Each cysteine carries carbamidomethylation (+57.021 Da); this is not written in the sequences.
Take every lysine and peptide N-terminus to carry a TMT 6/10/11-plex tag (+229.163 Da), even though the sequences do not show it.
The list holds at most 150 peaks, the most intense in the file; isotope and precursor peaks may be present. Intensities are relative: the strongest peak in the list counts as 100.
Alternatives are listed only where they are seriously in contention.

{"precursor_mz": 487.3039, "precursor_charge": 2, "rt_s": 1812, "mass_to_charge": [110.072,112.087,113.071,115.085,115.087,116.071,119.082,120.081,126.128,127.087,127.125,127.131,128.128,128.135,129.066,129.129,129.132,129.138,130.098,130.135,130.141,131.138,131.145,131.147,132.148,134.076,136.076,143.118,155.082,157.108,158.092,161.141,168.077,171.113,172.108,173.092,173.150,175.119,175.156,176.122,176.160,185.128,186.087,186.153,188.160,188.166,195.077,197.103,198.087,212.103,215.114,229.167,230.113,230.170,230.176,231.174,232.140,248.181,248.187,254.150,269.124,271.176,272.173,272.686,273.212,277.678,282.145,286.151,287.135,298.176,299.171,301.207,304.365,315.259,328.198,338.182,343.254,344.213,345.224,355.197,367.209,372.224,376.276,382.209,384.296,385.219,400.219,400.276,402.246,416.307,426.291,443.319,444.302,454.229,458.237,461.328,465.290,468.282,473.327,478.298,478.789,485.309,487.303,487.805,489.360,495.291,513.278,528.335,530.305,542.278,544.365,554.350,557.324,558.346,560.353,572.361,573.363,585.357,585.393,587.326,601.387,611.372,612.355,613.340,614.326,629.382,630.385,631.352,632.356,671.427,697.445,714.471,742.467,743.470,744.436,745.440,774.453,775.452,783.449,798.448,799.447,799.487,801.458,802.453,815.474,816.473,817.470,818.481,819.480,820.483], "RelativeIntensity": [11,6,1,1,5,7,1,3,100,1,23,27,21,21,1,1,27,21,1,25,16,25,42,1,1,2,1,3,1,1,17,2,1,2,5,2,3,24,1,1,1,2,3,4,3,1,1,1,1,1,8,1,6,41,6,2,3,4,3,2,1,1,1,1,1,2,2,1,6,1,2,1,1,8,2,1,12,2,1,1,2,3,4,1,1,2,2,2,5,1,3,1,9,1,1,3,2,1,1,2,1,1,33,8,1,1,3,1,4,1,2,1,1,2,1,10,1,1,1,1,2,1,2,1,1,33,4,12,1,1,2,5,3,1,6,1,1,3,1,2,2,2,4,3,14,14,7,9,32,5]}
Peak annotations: imm R-NH3 (112.087); reporter (126.128); reporter (127.125); reporter (127.131); reporter (128.128); reporter (128.135); reporter (129.129); reporter (129.132); reporter (129.138); reporter (130.135); reporter (130.141); reporter (131.138); reporter (131.145); reporter (131.147); reporter 13C (132.148); y1-H2O (157.108); y1-NH3 (158.092); y1 (175.119); y1 13C (176.122); y2-NH3 (215.114); intact tag (230.170); intact tag 13C (231.174); y2 (232.140); TQG-H2O internal (269.124); TQG internal (287.135); QGI internal (299.171); a1 (315.259); y3-NH3 (328.198); b1 (343.254); y3 (345.224); y4-NH3 (385.219); TQGI internal (400.219); y4 (402.246); a2 (416.307); b2-H2O (426.291); b2 (444.302); p-H2O²⁺ (478.298); p-NH3²⁺ (478.789); p²⁺ (487.303); p²⁺ 13C (487.805); y5-NH3 (513.278); y5 (530.305); a3 (544.365); b3-H2O (554.350); b3 (572.361); b3 13C (573.363); a4 (601.387); b4-H2O (611.372); b4-NH3 (612.355); y6-H2O (613.340); y6-NH3 (614.326); b4 (629.382); b4 13C (630.385); y6 (631.352); y6 13C (632.356); a5 (714.471); b5 (742.467); b5 13C (743.470); b6 (799.487)
Best candidate: LTQGIGR [99%]
Formula: C39[13C]4H77N12[15N]O12; Theoretical neutral mass: 972.5919 Da; Matched intensity: 71%; Backbone bonds with an ion: 6 of 6; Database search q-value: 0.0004; Protein: E3 ubiquitin-protein ligase HUWE1 (HUWE1, Q7Z6Z7); Residues: 2539-2545; Species: Homo sapiens

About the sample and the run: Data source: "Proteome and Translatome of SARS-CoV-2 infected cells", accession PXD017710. This sample is of Homo sapiens origin. Proteolytic enzyme: trypsin. Fragment spectra were generated by HCD and measured on Q Exactive HF.